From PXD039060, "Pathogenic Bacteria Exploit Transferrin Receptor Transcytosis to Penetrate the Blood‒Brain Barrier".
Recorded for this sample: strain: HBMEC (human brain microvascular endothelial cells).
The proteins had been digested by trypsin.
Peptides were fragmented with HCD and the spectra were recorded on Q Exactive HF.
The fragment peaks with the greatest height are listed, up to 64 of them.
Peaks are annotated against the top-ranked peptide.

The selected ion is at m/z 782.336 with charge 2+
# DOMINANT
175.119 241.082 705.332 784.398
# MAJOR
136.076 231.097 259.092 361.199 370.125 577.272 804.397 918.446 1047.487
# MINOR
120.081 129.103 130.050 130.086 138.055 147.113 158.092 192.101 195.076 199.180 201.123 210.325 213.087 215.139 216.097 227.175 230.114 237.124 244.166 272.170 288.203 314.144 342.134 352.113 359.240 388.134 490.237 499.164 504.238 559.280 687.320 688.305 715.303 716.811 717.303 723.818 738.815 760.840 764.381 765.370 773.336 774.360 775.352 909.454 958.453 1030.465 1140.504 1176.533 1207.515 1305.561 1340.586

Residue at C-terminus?
The residue is arginine (R).

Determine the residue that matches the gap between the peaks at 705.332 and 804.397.
The step is 99.065; valine (V) has residue mass 99.068 and matches it.

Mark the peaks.
241.082 → b2-18
705.332 → y5
175.119 → y1
259.092 → b2
577.272 → y4
361.199 → y2
918.446 → y7
1047.487 → y8
370.125 → b3-18
804.397 → y6
231.097 → a2
687.320 → y5-18
1176.533 → y9
1305.561 → y10
773.336 → p-18^2+
688.305 → y5-17
388.134 → b3
499.164 → b4-18
490.237 → y3
158.092 → y1-17
1030.465 → y8-17
216.097 → QS internal

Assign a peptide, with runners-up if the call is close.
{"EEEEENVQSEWR": 0.99}